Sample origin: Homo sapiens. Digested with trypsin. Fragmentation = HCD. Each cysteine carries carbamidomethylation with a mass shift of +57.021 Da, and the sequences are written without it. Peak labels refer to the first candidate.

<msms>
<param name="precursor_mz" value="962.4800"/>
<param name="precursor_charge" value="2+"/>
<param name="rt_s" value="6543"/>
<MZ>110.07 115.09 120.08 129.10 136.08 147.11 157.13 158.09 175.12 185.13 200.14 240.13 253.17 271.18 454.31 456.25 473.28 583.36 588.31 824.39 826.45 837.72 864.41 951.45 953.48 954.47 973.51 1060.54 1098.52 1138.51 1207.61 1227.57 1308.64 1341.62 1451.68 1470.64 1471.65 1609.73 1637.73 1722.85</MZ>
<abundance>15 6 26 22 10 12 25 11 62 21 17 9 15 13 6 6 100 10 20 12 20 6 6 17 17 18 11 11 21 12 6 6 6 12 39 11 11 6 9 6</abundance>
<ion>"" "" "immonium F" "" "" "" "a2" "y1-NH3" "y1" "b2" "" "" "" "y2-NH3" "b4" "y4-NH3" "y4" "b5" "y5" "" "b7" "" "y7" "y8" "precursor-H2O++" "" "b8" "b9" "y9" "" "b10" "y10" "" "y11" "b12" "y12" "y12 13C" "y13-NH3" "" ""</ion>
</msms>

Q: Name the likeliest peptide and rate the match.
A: AIIRENEFSFEDNAIR
Match confidence: confident, 99%

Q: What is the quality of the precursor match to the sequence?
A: We calculate m/z 962.4816, so the error is -1.7 ppm.